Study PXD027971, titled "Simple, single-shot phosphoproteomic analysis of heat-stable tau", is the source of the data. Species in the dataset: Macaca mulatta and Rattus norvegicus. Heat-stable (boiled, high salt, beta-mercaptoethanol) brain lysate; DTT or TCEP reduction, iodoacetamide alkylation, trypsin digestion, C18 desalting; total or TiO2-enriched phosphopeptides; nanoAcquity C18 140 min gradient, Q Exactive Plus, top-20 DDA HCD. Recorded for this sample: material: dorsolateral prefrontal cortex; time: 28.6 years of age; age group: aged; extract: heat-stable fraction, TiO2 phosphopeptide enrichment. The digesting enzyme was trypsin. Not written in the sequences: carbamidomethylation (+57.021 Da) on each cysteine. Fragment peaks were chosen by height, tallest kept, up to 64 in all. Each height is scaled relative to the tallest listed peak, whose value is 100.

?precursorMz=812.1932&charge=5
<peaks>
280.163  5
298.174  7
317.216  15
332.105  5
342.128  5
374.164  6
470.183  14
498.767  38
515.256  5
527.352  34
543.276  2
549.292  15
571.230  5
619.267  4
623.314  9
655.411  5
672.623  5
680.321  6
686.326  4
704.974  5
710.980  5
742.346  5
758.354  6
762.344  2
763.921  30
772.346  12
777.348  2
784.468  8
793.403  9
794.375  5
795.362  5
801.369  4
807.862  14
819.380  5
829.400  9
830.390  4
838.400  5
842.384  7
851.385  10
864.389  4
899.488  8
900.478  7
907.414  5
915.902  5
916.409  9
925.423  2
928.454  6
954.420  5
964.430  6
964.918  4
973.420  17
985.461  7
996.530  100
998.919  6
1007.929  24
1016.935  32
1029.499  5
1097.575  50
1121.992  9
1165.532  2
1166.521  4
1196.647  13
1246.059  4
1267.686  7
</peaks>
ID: KHEEVSQFKEEGDASEDSPLSSASSQAVTPDEQPILGK, probability 99%
Modified residues: none | Precursor mass error: +5.2 ppm | Intensity explained: 75% | Backbone bonds with an ion: 20 of 37 | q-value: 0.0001
Peaks accounted for:
<peaks>
280.163  5 internal SPL-18
298.174  7 internal SPL
317.216  15 y3
332.105  5 internal SED
342.128  5 internal PDE
374.164  6 internal ASSQ
470.183  14 internal PDEQ
498.767  38 y9(2+)
515.256  5 ?
527.352  34 y5
543.276  2 internal PLSSAS
549.292  15 y10(2+)
571.230  5 ?
619.267  4 ?
623.314  9 b5
655.411  5 y6
672.623  5 ?
680.321  6 internal PDEQPI
686.326  4 b11(2+)
704.974  5 ?
710.980  5 ?
742.346  5 ?
758.354  6 ?
762.344  2 ?
763.921  30 ?
772.346  12 b13(2+)
777.348  2 b21(3+)
784.468  8 ?
793.403  9 ?
794.375  5 ?
795.362  5 ?
801.369  4 ?
807.862  14 b14(2+)
819.380  5 ?
829.400  9 ?
830.390  4 ?
838.400  5 b7
842.384  7 b15-18(2+)
851.385  10 b15(2+)
864.389  4 ?
899.488  8 y8
900.478  7 ?
907.414  5 ?
915.902  5 b16(2+)
916.409  9 b16(2+) 13C
925.423  2 ?
928.454  6 ?
954.420  5 b27(3+)
964.430  6 ?
964.918  4 b17-17(2+)
973.420  17 b17(2+)
985.461  7 b8
996.530  100 y9
998.919  6 ?
1007.929  24 b18-18(2+)
1016.935  32 b18(2+)
1029.499  5 ?
1097.575  50 y10
1121.992  9 b20(2+)
1165.532  2 b21(2+)
1166.521  4 ?
1196.647  13 y11
1246.059  4 ?
1267.686  7 y12
</peaks>